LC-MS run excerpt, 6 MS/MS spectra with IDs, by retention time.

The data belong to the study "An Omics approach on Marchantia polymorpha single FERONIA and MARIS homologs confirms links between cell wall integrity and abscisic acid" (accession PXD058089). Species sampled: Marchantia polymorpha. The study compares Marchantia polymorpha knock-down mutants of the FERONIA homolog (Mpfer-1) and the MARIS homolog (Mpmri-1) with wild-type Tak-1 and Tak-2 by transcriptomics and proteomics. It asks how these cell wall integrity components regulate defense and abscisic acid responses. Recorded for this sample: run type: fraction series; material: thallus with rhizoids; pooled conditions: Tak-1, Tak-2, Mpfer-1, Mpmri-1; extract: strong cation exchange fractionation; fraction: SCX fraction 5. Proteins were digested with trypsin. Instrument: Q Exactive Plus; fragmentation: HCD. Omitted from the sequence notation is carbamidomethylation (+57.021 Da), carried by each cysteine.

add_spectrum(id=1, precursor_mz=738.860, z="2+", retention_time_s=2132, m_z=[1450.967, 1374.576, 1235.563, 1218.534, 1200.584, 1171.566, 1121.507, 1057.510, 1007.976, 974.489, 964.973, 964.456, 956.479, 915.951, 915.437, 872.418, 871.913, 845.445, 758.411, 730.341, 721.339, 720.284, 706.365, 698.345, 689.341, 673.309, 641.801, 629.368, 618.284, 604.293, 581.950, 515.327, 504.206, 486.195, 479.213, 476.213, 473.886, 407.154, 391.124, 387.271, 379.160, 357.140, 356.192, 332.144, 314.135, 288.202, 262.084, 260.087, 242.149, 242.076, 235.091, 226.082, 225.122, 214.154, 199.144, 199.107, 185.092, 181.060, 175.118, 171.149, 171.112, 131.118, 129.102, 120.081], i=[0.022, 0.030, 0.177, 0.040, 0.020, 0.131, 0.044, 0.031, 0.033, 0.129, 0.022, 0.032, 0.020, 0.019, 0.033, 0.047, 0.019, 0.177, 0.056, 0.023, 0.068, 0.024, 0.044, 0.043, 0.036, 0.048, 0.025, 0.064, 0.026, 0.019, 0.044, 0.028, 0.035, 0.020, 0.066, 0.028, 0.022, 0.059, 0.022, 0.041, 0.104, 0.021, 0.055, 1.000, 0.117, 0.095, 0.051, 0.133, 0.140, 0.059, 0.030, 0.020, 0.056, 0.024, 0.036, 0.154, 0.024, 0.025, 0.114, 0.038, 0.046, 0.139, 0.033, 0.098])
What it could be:
1) LQNM(ox)ESENQVLR, 99%
Interpreted peaks: 175.118 -> y1 | 214.154 -> a2 | 225.122 -> b2-NH3 | 242.149 -> b2 | 288.202 -> y2 | 356.192 -> b3 | 387.271 -> y3 | 391.124 -> internal-NM(ox)E | 486.195 -> b4-NH3 | 515.327 -> y4 | 618.284 -> y10²⁺ | 629.368 -> y5 | 673.309 -> y11-H2O²⁺ | 730.341 -> precursor-NH3²⁺ | 758.411 -> y6 | 845.445 -> y7 | 956.479 -> y8-H2O | 974.489 -> y8 | 1171.566 -> y10-CH4SO | 1218.534 -> y10-NH3 | 1235.563 -> y10

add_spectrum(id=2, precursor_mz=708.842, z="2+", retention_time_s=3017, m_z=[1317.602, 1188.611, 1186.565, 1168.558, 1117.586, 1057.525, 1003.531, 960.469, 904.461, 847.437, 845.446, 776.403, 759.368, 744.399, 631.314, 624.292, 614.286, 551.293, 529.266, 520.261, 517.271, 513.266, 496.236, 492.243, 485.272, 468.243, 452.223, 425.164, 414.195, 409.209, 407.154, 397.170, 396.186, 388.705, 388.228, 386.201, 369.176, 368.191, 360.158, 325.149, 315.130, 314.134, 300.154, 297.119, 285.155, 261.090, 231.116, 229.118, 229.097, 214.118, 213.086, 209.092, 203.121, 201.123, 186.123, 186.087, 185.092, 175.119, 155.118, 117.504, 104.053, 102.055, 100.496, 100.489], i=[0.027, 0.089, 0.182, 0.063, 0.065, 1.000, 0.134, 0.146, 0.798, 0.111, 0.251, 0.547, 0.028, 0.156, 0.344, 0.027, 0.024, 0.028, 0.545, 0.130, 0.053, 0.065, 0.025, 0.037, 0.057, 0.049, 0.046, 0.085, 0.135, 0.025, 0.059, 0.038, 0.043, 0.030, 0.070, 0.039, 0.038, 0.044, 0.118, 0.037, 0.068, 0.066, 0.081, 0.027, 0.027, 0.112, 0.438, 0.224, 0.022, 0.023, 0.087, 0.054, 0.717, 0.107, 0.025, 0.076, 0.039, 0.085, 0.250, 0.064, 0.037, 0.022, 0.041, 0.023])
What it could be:
1) VMEPDTINENVR, 99%
Interpreted peaks: 102.055 -> imm(E) | 104.053 -> imm(M) | 175.119 -> y1 | 185.092 -> internal-PD-CO | 186.123 -> internal-NV-CO | 203.121 -> a2 | 213.086 -> internal-PD | 214.118 -> internal-NV | 231.116 -> b2 | 261.090 -> internal-ME | 314.134 -> internal-PDT | 360.158 -> b3 | 388.228 -> y3 | 517.271 -> y4 | 520.261 -> y9-H2O²⁺ | 529.266 -> y9²⁺ | 614.286 -> y5-NH3 | 631.314 -> y5 | 744.399 -> y6 | 845.446 -> y7 | 960.469 -> y8 | 1057.525 -> y9 | 1168.558 -> y10-H2O | 1186.565 -> y10 | 1317.602 -> y11
Looks chimeric with: VEANVGAPQVNYR (2+), giving 229.118 -> b2 | 300.154 -> b3 | 414.195 -> b4 | 452.223 -> y3 | 513.266 -> b5 | 551.293 -> y4 | 776.403 -> y6 | 847.437 -> y7 | 904.461 -> y8 | 1003.531 -> y9 | 1188.611 -> y11

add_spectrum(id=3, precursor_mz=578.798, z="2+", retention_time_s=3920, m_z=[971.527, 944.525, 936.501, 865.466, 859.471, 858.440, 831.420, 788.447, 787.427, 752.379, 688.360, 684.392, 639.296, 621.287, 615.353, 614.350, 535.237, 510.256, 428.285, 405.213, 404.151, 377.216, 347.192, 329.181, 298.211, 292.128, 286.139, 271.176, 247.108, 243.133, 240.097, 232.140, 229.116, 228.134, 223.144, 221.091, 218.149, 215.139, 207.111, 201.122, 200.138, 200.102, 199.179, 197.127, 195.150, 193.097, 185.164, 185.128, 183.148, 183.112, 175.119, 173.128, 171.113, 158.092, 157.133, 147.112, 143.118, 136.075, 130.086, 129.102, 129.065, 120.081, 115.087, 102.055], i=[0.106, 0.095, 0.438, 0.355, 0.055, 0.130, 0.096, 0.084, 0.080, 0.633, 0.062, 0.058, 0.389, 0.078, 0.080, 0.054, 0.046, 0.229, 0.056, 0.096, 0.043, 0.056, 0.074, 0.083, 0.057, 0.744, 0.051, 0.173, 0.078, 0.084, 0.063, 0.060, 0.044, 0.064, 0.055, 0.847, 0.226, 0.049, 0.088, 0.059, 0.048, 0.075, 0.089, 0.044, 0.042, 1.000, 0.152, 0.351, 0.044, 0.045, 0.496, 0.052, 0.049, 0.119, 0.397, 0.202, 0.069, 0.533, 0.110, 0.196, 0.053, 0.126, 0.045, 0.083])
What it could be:
1) GYALIEYEAK, 99%
Interpreted peaks: 102.055 -> imm(E) | 129.102 -> y1-H2O | 130.086 -> y1-NH3 | 136.075 -> imm(Y) | 147.112 -> y1 | 157.133 -> internal-AL-CO | 185.128 -> internal-AL | 193.097 -> a2 | 200.138 -> y2-H2O | 201.122 -> y2-NH3 | 215.139 -> internal-IE-CO | 218.149 -> y2 | 221.091 -> b2 | 243.133 -> internal-IE | 292.128 -> b3 | 298.211 -> internal-ALI | 329.181 -> y3-H2O | 347.192 -> y3 | 377.216 -> a4 | 405.213 -> b4 | 510.256 -> y4 | 535.237 -> internal-IEYE | 621.287 -> y5-H2O | 639.296 -> y5 | 752.379 -> y6 | 865.466 -> y7 | 936.501 -> y8

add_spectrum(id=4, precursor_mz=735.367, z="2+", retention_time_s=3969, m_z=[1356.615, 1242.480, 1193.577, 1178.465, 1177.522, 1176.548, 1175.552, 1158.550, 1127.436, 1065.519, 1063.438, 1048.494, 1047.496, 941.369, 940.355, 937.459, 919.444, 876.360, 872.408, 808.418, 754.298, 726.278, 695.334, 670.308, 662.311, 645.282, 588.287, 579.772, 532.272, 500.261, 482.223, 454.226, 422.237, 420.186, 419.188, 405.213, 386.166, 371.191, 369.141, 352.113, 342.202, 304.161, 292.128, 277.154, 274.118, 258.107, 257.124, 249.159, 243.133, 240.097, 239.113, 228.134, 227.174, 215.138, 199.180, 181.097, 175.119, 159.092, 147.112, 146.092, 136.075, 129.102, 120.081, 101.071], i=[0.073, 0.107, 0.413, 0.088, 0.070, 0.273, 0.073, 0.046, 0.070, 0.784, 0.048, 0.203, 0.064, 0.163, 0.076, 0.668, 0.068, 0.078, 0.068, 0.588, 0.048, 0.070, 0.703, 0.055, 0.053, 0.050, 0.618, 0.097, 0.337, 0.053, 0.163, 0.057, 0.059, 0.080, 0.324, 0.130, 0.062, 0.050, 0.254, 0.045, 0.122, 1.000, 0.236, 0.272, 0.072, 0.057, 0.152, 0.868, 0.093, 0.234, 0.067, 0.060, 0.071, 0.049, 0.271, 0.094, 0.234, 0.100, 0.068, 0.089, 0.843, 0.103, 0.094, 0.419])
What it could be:
1) LYQQELYIDER, 99%
Interpreted peaks: 101.071 -> imm(Q) | 136.075 -> imm(Y) | 175.119 -> y1 | 215.138 -> internal-EL-CO | 240.097 -> internal-QE-H2O | 243.133 -> internal-EL | 249.159 -> a2 | 257.124 -> internal-QQ | 258.107 -> internal-QE | 277.154 -> b2 | 292.128 -> internal-YQ | 304.161 -> y2 | 371.191 -> internal-QEL | 386.166 -> internal-QQE | 405.213 -> b3 | 419.188 -> y3 | 420.186 -> internal-YQQ | 532.272 -> y4 | 588.287 -> y9-H2O²⁺ | 645.282 -> b5-NH3 | 662.311 -> b5 | 670.308 -> y10-NH3²⁺ | 695.334 -> y5 | 808.418 -> y6 | 919.444 -> y7-H2O | 937.459 -> y7 | 1048.494 -> y8-NH3 | 1065.519 -> y8 | 1176.548 -> y9-NH3 | 1193.577 -> y9

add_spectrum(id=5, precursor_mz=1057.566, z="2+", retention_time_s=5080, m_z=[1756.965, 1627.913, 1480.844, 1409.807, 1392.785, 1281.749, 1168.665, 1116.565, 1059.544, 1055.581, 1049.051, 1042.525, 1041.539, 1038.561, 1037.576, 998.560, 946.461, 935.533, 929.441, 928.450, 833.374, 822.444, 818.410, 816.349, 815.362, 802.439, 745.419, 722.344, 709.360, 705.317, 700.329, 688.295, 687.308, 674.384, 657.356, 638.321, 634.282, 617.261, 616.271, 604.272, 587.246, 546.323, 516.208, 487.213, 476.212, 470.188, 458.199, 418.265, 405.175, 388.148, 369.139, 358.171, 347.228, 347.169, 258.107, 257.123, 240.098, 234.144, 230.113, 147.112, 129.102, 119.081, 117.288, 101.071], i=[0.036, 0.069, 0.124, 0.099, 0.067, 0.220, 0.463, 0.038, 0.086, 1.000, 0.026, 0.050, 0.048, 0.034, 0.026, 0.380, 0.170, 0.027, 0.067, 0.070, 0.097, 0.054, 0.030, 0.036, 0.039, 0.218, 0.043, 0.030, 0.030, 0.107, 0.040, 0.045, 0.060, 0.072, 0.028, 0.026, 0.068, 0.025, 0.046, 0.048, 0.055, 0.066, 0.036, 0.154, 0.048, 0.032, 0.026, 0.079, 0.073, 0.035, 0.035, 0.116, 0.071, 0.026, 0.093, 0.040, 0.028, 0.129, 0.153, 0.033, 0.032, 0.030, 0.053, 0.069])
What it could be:
1) TQQEFAQLLGPVGAQQALSK, 99%
Interpreted peaks: 101.071 -> imm(Q) | 129.102 -> y1-H2O | 147.112 -> y1 | 230.113 -> b2 | 234.144 -> y2 | 240.098 -> internal-QE-H2O | 257.123 -> internal-QQ | 258.107 -> internal-QE | 347.169 -> internal-FAQ | 347.228 -> y3 | 358.171 -> b3 | 405.175 -> internal-QEF | 418.265 -> y4 | 470.188 -> b4-NH3 | 476.212 -> internal-QEFA | 487.213 -> b4 | 546.323 -> y5 | 616.271 -> b5-H2O | 617.261 -> b5-NH3 | 634.282 -> b5 | 657.356 -> y6-NH3 | 674.384 -> y6 | 687.308 -> b6-H2O | 688.295 -> b6-NH3 | 705.317 -> b6 | 745.419 -> y7 | 802.439 -> y8 | 815.362 -> b7-H2O | 816.349 -> b7-NH3 | 833.374 -> b7 | 928.450 -> b8-H2O | 929.441 -> b8-NH3 | 946.461 -> b8 | 998.560 -> y10 | 1037.576 -> y11-H2O | 1038.561 -> y11-NH3 | 1041.539 -> b9-H2O | 1042.525 -> b9-NH3 | 1049.051 -> precursor-NH3²⁺ | 1055.581 -> y11 | 1059.544 -> b9 | 1116.565 -> b10 | 1168.665 -> y12 | 1281.749 -> y13 | 1392.785 -> y14-NH3 | 1409.807 -> y14 | 1480.844 -> y15 | 1627.913 -> y16 | 1756.965 -> y17

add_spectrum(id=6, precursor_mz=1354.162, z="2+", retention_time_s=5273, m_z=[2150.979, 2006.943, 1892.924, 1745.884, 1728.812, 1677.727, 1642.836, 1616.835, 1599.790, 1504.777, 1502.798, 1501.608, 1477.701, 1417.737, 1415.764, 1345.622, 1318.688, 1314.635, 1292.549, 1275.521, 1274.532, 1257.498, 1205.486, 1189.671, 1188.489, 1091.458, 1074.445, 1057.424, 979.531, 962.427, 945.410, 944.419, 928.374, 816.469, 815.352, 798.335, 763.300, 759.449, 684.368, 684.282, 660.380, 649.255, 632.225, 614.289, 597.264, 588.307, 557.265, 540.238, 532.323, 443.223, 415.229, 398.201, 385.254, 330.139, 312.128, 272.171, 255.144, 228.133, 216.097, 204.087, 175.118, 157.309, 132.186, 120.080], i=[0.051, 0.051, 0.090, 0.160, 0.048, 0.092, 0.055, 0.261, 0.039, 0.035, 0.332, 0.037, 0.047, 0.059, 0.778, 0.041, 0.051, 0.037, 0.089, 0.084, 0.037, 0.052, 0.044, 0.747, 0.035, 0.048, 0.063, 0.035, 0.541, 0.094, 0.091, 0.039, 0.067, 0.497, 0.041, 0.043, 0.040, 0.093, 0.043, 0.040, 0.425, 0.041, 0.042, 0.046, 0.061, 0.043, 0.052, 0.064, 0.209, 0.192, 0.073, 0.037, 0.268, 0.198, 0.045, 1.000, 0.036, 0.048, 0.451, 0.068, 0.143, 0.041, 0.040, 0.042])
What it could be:
1) NTNINGSNFENSPEPIYGVQFLPR, 99%
Interpreted peaks: 120.080 -> imm(F) | 175.118 -> y1 | 216.097 -> b2 | 228.133 -> internal-NI | 255.144 -> y2-NH3 | 272.171 -> y2 | 312.128 -> b3-H2O | 330.139 -> b3 | 385.254 -> y3 | 415.229 -> a4 | 443.223 -> b4 | 532.323 -> y4 | 540.238 -> b5-NH3 | 557.265 -> b5 | 597.264 -> b6-NH3 | 614.289 -> b6 | 660.380 -> y5 | 759.449 -> y6 | 798.335 -> b8-NH3 | 816.469 -> y7 | 944.419 -> b9-H2O | 945.410 -> b9-NH3 | 962.427 -> b9 | 979.531 -> y8 | 1074.445 -> b10-NH3 | 1188.489 -> b11-NH3 | 1189.671 -> y10 | 1274.532 -> b12-H2O | 1275.521 -> b12-NH3 | 1292.549 -> b12 | 1415.764 -> y12 | 1501.608 -> b14-NH3 | 1502.798 -> y13 | 1616.835 -> y14 | 1745.884 -> y15